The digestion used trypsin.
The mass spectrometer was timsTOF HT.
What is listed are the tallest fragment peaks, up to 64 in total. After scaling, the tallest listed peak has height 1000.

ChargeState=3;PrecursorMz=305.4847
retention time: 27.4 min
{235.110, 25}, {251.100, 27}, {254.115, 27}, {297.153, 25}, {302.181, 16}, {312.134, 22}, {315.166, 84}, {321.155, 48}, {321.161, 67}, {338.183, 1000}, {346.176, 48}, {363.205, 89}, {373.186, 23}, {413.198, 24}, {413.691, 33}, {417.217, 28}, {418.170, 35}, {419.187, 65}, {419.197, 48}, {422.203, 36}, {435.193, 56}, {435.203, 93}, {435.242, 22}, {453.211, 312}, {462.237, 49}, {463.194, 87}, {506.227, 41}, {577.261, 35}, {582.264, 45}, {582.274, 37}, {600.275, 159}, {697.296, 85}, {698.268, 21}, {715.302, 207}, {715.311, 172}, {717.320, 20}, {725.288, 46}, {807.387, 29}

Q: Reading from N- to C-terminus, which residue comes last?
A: Arginine (R).

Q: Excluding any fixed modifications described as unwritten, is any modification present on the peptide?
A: No, nothing to report.

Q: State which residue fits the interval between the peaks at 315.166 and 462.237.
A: Observed 147.071, residue mass 147.068, matched to phenylalanine (F).

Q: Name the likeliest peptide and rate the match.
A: AKDFDYR [99%]

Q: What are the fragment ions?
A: 297.153 [b3-H2O], 315.166 [b3], 321.155 [y2-NH3], 338.183 [y2], 413.198 [y6-H2O^2], 413.691 [y6-NH3^2], 422.203 [y6^2], 435.203 [y3-H2O], 453.211 [y3], 462.237 [b4], 506.227 [KDFD internal], 577.261 [b5], 582.264 [y4-H2O], 600.275 [y4], 697.296 [y5-H2O], 698.268 [y5-NH3], 715.302 [y5]

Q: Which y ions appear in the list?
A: y2, y3, y4, y5 and y6.